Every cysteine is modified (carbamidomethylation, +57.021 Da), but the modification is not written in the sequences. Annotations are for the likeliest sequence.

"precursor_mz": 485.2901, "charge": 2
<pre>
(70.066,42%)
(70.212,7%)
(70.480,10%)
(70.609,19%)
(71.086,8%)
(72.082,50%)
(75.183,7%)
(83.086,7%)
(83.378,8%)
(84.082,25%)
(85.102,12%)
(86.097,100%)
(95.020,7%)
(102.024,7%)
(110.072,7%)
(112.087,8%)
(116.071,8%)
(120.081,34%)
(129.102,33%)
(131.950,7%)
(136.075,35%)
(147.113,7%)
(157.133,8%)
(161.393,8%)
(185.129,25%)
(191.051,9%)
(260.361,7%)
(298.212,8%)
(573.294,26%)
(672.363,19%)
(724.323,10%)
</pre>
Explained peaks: 147.113 = y_1+ +K, 573.294 = y_7+, 672.363 = y_8+ +V, 185.129 = b_2+ +IA, 298.212 = b_3+ +I, 129.102 = y_1-H2O+, 157.133 = a_2+, 70.066 = imm. P, 72.082 = imm. V, 84.082 = imm. K-NH3, 86.097 = imm. L/I
Peptide matches: {"IAIVGPSGAGK": "probable, 90%"}
PTMs: none
Elemental formula: C43H76N12O13
Monoisotopic mass: 968.5655 Da
Precursor mass error: +0.2 ppm
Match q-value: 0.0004

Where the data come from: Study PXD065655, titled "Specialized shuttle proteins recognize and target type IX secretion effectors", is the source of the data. Organism: Flavobacterium johnsoniae. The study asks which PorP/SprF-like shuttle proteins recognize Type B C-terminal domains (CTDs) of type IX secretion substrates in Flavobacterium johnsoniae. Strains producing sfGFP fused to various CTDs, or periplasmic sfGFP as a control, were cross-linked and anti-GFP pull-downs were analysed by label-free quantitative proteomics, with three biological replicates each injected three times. The sample: strain: CJ1827 (streptomycin-resistant derivative of ATCC 17061); material: cell lysate; medium: Casitone Yeast Extract (CYE); extract: anti-GFP co-immunoprecipitation after DSSO cross-linking. Peptides were generated by digestion with trypsin. Data were collected on Q Exactive Plus. Fragment peaks have been charge-reduced to 1+ wherever their charge could be determined.